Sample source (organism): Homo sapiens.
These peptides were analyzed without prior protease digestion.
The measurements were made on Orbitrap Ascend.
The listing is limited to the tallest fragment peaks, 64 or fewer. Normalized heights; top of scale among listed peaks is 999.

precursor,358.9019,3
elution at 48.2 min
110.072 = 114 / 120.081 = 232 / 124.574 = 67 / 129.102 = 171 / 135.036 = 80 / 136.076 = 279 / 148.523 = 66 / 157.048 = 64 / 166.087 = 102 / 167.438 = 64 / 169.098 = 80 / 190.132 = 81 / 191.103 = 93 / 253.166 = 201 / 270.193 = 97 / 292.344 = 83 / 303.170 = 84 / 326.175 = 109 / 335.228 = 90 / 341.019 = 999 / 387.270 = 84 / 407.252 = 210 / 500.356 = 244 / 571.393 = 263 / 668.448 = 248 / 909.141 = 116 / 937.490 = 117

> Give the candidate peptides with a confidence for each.
LRHPAIRVL
Chance of being right: 0.99

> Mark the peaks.
387.270 is y_3+ | 500.356 is y_4+ | 571.393 is y_5+ | 668.448 is y_6+ | 270.193 is b_2+ | 407.252 is b_3+ | 253.166 is b_2-NH3+ | 110.072 is Imm-H

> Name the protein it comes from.
tRNA pseudouridine synthase-like 1 (PUSL1, Q8N0Z8), residues 102 to 110.

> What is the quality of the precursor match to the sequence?
Error +1.6 ppm vs. calculated m/z 358.9013.

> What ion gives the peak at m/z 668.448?
Identity of m/z 668.448: y_6+ - the last 6 residues (PAIRVL), charge 1+.